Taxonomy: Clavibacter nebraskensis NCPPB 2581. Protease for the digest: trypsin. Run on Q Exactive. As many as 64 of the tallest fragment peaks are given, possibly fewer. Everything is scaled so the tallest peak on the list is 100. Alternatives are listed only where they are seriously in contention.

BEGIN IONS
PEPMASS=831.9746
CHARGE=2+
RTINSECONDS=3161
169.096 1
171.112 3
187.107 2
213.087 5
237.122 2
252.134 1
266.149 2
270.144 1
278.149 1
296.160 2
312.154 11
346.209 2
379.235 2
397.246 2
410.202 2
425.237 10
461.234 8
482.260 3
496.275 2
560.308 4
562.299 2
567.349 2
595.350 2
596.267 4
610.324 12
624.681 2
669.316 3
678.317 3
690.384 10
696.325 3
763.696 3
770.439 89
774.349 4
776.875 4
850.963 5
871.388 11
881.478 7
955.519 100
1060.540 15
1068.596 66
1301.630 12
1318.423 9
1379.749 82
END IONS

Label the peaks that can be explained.
| m/z | ion |
|---|---|
| 171.112 | b2 |
| 213.087 | internal PD |
| 312.154 | internal PDV |
| 346.209 | y3 |
| 425.237 | internal LPDV |
| 461.234 | y4 |
| 482.260 | internal PDVLG |
| 496.275 | b5 |
| 560.308 | y5 |
| 567.349 | a6 |
| 595.350 | b6 |
| 690.384 | y13^2 |
| 770.439 | y7 |
| 881.478 | y8-NH3 |
| 955.519 | y9 |
| 1068.596 | y10 |
| 1379.749 | y13 |

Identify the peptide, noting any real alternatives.
VALPDVLGQPLVDAQK
Probability: 99%

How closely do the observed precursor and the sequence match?
The calculated value is m/z 831.9749, and the resulting error is -0.3 ppm.

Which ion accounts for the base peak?
At m/z 955.519 the ion is y9, which denotes the last 9 residues (GQPLVDAQK), charge 1+.